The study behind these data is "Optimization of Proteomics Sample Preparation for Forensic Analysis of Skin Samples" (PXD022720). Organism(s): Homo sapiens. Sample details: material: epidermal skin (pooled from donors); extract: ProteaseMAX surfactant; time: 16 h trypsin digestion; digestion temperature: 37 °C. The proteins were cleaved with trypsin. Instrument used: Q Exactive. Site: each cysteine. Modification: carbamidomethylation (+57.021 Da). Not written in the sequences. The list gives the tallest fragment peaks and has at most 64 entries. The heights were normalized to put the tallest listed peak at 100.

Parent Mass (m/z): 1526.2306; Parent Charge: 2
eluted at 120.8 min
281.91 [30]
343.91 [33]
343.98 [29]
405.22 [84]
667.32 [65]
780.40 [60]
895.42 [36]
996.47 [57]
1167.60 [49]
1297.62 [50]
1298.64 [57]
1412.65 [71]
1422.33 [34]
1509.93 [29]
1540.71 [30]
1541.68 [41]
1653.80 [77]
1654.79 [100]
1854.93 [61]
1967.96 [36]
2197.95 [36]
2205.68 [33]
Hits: {"FTLEDSYDLNSILQDMGITDIFDETR": "90%"}
Monoisotopic mass: 3050.4067 Da; Precursor error: +13.1 ppm; Intensity explained: 61%; Protein's organism: Homo sapiens; Neutral mass: 3050.447 Da
Fragment matches: y3 at 405.22; y5 at 667.32; y6 at 780.40; y7 at 895.42; y8 at 996.47; y11 at 1297.62; y12 at 1412.65; y13 at 1540.71; y14 at 1653.80; y14+i at 1654.79; y17 at 1967.96